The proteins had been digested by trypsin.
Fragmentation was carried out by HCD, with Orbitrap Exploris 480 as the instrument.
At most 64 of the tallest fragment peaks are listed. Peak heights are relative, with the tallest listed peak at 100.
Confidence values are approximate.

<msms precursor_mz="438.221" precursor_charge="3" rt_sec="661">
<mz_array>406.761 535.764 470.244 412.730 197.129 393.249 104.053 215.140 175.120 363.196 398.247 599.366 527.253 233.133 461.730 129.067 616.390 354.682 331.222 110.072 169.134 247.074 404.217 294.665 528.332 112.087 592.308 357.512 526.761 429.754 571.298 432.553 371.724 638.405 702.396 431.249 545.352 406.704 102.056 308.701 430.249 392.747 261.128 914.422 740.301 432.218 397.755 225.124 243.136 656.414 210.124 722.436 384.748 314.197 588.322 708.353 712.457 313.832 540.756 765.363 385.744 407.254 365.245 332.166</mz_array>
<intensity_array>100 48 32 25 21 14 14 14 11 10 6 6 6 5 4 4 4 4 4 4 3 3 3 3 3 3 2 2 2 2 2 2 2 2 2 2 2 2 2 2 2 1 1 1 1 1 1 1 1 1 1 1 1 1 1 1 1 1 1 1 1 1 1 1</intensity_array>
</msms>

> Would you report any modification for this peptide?
No, none.

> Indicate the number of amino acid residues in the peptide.
Number of residues: 10.

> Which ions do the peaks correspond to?
a1 102.056; Imm-M 104.053; Imm-H 110.072; Imm-R-NH3 112.087; y1 175.120; a2 215.140; b2-H2O 225.124; b2 243.136; internal MD 247.074; y4 2+ 294.665; y7 3+ 313.832; y2-NH3 314.197; y2 331.222; y5-NH3 2+ 354.682; y8 3+ 357.512; y5 2+ 363.196; y6-NH3 2+ 404.217; y6 2+ 412.730; precursor-H2O 3+ 432.218; precursor-H2O 3+ 13C 432.553; y7-NH3 2+ 461.730; y7 2+ 470.244; y8-H2O 2+ 526.761; y8-NH3 2+ 527.253; y8 2+ 535.764; y4-NH3 571.298; y4 588.322; y9 2+ 592.308; y5-NH3 708.353

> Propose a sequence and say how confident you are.
EIMDVHQERR (near certain, 99%)